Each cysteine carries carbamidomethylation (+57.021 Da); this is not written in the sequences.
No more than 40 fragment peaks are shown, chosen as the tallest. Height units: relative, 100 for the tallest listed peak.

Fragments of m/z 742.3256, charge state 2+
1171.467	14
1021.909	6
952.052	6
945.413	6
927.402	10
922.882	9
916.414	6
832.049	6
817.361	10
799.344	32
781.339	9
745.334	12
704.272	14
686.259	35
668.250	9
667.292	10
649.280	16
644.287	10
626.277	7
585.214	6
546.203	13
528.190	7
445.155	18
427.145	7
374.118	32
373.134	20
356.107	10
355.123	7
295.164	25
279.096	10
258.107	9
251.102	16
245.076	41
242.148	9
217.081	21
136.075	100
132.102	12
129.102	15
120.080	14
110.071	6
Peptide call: DEEATGTIQEDYL (0.99)
PTMs: none | Mass error: +0.3 ppm | Intensity explained: 82% | Bond coverage: 9 of 12 | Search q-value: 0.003
Peak annotations:
- 132.102: y1+
- 136.075: immonium Y
- 217.081: a2+
- 242.148: internal IQ
- 245.076: b2+
- 251.102: internal DY-CO
- 258.107: internal QE
- 279.096: internal DY
- 295.164: y2+
- 355.123: internal QED-H2O
- 356.107: b3-H2O+
- 373.134: internal QED
- 374.118: b3+
- 427.145: b4-H2O+
- 445.155: b4+
- 528.190: b5-H2O+
- 546.203: b5+
- 585.214: b6-H2O+
- 649.280: y5-H2O+
- 667.292: y5+
- 686.259: b7-H2O+
- 704.272: b7+
- 799.344: b8-H2O+
- 817.361: b8+
- 927.402: b9-H2O+
- 945.413: b9+
- 1171.467: b11-H2O+

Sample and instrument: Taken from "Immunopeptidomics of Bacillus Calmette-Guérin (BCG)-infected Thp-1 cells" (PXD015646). Was there a digestion step? No, the peptides were measured without protease treatment. The peptides were measured on Orbitrap Fusion Lumos.